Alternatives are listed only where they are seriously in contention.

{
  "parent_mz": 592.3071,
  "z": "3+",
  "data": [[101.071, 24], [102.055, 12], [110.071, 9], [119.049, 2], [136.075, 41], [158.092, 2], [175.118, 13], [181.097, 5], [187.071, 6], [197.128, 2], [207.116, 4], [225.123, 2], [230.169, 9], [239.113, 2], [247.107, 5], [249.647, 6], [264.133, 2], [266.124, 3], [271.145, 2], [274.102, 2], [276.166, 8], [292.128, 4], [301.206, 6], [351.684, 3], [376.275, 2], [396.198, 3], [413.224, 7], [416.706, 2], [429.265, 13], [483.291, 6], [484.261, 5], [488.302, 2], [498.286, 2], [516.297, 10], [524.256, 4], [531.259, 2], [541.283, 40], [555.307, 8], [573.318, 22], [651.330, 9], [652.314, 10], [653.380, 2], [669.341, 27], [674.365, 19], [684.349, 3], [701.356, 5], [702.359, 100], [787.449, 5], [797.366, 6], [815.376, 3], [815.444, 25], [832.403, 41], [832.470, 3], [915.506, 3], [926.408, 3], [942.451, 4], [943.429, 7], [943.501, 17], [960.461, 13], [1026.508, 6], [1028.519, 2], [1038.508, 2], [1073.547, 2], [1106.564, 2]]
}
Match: (+229.16)-AQSGELQYQGAHTR
Conf.: very high
Modified residues: a TMT 6/10/11-plex tag on the N-terminus | Formula: C72[13C]4H120N23[15N]O25 | Precursor mass error: +1.9 ppm | Share of listed intensity explained: 90% | Bonds covered: 13 of 13 | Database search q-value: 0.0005 | Protein match: Rho GTPase-activating protein 26 (NEMVEDRAFT_v1g201260, A7RS04) | Taxon: Nematostella vectensis | Measured neutral mass: 1773.899 Da
Fragment matches:
101.071 → Imm-Q
102.055 → Imm-E
110.071 → Imm-H
136.075 → Imm-Y
158.092 → y1-NH3+
175.118 → y1+
187.071 → int. GE
207.116 → y3++
230.169 → tag ion
239.113 → int. HT
264.133 → int. QY-CO
266.124 → int. GAH
271.145 → y5++
274.102 → int. SGE
276.166 → y2+
292.128 → int. QY
301.206 → b1+
396.198 → y3-NH3+
413.224 → y3+
416.706 → y7++
429.265 → b2+
484.261 → y4+
488.302 → a3+
498.286 → b3-H2O+
516.297 → b3+
524.256 → y5-NH3+
541.283 → y5+
555.307 → b4-H2O+
573.318 → b4+
651.330 → y6-H2O+
652.314 → y6-NH3+
669.341 → y6+
674.365 → a5+
684.349 → b5-H2O+
702.359 → b5+
787.449 → a6+
815.376 → y7-NH3+
815.444 → b6+
832.403 → y7+
915.506 → a7+
942.451 → y8-H2O+
943.429 → y8-NH3+
943.501 → b7+
960.461 → y8+
1073.547 → y9+
1106.564 → b8+

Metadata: Sample species: Nematostella vectensis. Conditions of this sample: material: decellularized mesoglea (extracellular matrix). Enzymatic digestion was performed using trypsin. The instrument was Q Exactive.